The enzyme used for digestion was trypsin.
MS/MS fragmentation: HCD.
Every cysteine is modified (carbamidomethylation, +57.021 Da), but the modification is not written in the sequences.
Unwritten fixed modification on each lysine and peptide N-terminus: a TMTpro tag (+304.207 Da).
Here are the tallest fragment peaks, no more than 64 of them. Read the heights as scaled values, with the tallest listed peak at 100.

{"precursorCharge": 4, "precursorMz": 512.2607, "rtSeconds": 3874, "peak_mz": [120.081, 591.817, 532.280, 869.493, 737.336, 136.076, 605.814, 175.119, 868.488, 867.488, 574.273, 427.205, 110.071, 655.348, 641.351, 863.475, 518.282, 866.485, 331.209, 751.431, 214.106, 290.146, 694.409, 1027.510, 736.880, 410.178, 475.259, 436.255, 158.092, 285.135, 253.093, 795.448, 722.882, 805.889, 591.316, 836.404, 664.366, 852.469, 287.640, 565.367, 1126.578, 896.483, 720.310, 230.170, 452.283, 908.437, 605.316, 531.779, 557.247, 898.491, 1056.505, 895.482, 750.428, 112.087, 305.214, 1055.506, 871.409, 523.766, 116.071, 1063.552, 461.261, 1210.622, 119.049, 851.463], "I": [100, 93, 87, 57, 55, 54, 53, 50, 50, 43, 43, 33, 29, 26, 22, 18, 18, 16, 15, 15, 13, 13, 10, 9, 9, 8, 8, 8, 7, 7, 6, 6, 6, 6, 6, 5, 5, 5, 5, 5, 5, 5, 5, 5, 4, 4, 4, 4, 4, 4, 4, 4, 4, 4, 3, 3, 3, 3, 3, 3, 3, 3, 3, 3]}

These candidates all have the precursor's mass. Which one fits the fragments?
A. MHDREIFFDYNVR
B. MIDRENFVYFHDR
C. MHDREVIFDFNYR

B, which is MIDRENFVYFHDR.

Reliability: 0.99
Peaks accounted for:
imm. H	110.071
imm. R-NH3	112.087
imm. F	120.081
imm. Y	136.076
y1-NH3+	158.092
y1+	175.119
y3++	214.106
internal HD	253.093
internal FH	285.135
y4++	287.640
y2+	290.146
intact tag	305.214
y3-NH3+	410.178
y3+	427.205
b1+	436.255
b5++	475.259
b6-NH3++	523.766
b6++	532.280
y4-NH3+	557.247
y4+	574.273
b7++	605.814
b8++	655.348
b3+	664.366
y5-NH3+	720.310
b9++	736.880
y5+	737.336
y12++	805.889
y6+	836.404
b6+	1063.552
b7+	1210.622